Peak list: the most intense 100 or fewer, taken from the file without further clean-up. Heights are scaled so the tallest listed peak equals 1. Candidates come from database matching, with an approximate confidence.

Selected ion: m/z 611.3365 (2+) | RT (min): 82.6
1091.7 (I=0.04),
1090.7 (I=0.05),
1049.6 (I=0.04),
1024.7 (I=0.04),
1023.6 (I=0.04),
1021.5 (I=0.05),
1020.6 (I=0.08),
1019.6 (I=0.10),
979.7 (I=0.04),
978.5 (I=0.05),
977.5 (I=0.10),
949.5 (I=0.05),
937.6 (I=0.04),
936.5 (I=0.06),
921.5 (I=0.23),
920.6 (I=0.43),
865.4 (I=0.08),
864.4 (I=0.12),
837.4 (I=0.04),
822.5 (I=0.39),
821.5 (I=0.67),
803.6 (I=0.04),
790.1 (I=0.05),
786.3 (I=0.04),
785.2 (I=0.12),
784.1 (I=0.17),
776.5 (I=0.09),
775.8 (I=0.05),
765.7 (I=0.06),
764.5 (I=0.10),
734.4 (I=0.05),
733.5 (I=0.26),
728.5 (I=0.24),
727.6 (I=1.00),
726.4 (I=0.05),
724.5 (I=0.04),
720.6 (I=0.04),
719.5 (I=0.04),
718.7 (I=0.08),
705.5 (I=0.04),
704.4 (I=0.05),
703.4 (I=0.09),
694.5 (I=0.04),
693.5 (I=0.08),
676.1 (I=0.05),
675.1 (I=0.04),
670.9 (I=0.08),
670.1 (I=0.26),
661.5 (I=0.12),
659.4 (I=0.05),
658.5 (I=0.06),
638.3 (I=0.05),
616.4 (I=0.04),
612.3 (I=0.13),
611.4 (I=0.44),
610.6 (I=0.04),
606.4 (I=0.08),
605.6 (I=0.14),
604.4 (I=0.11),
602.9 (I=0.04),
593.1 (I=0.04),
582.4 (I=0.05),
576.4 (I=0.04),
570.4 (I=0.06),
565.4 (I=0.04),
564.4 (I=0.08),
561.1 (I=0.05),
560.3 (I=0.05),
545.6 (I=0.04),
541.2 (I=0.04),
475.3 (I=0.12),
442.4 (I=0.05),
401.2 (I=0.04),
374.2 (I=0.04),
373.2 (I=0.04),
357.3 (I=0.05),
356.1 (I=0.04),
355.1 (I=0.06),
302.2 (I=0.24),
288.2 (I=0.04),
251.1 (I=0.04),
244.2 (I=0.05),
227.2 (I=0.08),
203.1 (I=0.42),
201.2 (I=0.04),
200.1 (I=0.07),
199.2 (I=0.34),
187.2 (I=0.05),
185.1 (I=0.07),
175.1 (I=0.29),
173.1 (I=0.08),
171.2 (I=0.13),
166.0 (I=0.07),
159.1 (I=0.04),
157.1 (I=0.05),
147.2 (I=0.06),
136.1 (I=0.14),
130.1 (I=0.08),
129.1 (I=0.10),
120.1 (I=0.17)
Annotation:
* 288.2 = y2 +LR
* 564.4 = y4 +YI
* 693.5 = y5 +E
* 764.5 = y6 +A
* 821.5 = y7 +G
* 920.6 = y8 +V
* 1019.6 = y9 +V
* 1090.7 = y10 +A
* 203.1 = b2 +MA
* 302.2 = b3 +V
* 658.5 = b7
* 185.1 = b2-H2O
* 175.1 = y1 or a2
* 136.1 = imm Y
* 694.5 = y5 13C
* 822.5 = y7 13C
* 921.5 = y8 13C
* 1020.6 = y9 13C
* 1091.7 = y10 13C
Top candidate: MAVVGAEYILR
How sure: 0.99
Modifications: none
Elemental formula: C55H92N14O15S
Calculated mass: 1220.6587 Da
Precursor error: -0.2 ppm
Explained intensity: 33%
Measured neutral mass: 1220.658 Da

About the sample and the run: Proteins were subjected to digestion with trypsin. Acquisition details: instrument Orbitrap Fusion, fragmentation HCD. The fragment scans are low resolution (about ±0.5 m/z).